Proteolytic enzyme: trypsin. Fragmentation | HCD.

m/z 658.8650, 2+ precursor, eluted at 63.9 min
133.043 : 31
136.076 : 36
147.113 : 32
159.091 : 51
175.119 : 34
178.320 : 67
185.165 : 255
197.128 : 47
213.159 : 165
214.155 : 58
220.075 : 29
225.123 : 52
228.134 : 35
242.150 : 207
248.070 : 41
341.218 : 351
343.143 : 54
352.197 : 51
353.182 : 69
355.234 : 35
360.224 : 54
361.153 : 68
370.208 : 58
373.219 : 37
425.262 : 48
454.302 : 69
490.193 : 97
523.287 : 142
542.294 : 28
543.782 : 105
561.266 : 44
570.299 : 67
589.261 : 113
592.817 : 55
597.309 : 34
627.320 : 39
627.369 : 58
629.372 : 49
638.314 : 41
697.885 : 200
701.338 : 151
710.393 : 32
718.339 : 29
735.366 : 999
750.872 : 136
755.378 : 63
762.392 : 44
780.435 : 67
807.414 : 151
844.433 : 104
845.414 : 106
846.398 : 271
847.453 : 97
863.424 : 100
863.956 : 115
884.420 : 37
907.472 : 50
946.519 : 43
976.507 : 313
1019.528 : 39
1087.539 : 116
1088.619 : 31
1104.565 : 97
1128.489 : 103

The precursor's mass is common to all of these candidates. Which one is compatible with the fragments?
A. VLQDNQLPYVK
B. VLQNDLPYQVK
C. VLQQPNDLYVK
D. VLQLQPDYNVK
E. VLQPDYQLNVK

VLQLQPDYNVK, choice D. Count the b and y ions that match: 6 for A, 7 for B, 5 for C, 11 for D and 7 for E.

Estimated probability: 99%
Assignments:
  735.37 y6
  341.22 b3
  976.51 y8
  846.40 y7-NH3
  185.17 a2
  242.15 internal LQ
  213.16 b2
  523.29 y4
  1087.54 y9-NH3
  589.26 internal PDYNV
  845.41 y7-H2O
  543.78 y9-H2O(2+)
  863.42 y7
  490.19 internal PDYN
  1104.57 y9
  454.30 b4
  370.21 internal QLQ
  214.16 internal LQ-CO
  360.22 y3
  638.31 y5
  136.08 immonium Y
  355.23 internal LQL
  147.11 y1
  718.34 y6-NH3
Likely also present: RINADGQEEDIPLTHVHLGDHLR, 4+, precursor 659.59. Ions: y1 175.12, y3 425.26, b5 570.30, y5 597.31, b6 627.32, y6 710.39, b7 755.38, y7 847.45, b8 884.42, y8 946.52, b10 1128.49